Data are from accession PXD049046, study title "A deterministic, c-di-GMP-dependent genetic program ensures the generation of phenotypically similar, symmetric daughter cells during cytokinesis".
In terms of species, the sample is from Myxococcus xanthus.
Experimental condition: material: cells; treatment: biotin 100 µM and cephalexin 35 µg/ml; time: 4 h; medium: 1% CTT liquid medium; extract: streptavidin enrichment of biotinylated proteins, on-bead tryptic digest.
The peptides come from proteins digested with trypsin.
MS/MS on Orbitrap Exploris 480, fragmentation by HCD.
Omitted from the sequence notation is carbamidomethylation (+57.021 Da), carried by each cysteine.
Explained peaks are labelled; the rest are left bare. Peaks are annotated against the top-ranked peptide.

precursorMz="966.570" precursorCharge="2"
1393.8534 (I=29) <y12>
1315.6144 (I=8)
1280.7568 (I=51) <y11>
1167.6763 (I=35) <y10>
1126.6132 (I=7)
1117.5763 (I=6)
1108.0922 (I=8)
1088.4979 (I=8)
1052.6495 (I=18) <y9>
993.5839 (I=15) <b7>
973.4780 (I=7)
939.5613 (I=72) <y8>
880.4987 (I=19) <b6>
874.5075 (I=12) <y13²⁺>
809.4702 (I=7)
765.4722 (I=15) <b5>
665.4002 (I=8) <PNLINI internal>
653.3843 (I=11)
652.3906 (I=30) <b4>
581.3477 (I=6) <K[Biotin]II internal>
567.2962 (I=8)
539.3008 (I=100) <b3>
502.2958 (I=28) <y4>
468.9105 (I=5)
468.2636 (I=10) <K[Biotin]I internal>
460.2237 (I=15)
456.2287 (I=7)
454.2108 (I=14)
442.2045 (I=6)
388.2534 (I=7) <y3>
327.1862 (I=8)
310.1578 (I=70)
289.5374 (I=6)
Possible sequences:
- IAK[Biotin]IIDIPNLINIQK, probability 90%
Formula: C89H154N22O23S
Monoisotopic mass: 1931.1278 Da
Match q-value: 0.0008
Measured neutral mass: 1931.125 Da
Residues the ladder does not order: I1-A2, P8-I11, I13-K15